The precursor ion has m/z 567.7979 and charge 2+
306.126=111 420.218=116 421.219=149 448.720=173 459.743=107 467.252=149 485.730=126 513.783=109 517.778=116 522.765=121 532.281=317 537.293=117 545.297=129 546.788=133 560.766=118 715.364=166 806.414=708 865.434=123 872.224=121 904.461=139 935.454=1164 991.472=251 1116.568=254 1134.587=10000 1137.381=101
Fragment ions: 420.218 -> y4 | 532.281 -> y8(2+) | 715.364 -> b5 | 806.414 -> y6 | 935.454 -> y7 | 1134.587 -> prec
Call: AKEWK(lac)TSGR - 75%

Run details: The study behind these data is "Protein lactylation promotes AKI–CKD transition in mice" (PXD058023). Sample origin: Mus musculus. The sample: material: kidney. The peptides result from digestion with trypsin. The experiment used timsTOF Pro as its mass spectrometer. The peak lists were processed by MaxQuant, which moves fragments of known charge to their 1+ m/z.